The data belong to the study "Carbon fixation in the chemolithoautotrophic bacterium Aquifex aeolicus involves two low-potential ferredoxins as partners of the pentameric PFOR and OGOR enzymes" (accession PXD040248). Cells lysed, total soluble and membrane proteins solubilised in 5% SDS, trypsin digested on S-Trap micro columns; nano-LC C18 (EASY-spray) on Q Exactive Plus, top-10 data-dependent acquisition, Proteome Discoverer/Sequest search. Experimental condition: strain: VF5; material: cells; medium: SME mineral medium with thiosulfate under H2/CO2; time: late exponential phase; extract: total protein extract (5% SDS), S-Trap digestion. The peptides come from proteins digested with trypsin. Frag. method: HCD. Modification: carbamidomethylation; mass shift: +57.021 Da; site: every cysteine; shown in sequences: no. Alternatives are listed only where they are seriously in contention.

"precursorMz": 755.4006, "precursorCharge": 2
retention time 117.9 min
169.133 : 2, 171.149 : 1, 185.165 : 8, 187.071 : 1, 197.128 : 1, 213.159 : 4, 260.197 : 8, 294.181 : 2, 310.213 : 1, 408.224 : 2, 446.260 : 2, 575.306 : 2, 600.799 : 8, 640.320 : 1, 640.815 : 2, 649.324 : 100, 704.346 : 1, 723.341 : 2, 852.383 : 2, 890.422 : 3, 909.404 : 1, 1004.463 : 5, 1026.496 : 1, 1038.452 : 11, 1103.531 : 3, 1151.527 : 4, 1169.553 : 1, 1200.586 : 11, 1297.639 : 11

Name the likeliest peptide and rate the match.
1. VLPPVNWEEGELK, probability 99%

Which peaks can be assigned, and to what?
| m/z | ion |
|---|---|
| 169.13 | internal PV-CO |
| 185.17 | a2 |
| 187.07 | internal EG |
| 197.13 | internal PV |
| 213.16 | b2 |
| 260.20 | y2 |
| 294.18 | internal PPV |
| 310.21 | b3 |
| 408.22 | internal PPVN |
| 446.26 | y4 |
| 575.31 | y5 |
| 600.80 | y10++ |
| 640.32 | y11-H2O++ |
| 640.82 | y11-NH3++ |
| 649.32 | y11++ |
| 704.35 | y6 |
| 723.34 | internal PPVNWE |
| 890.42 | y7 |
| 1004.46 | y8 |
| 1103.53 | y9 |
| 1200.59 | y10 |
| 1297.64 | y11 |

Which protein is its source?
Homoserine dehydrogenase (thrA, O67677), residues 325 to 337.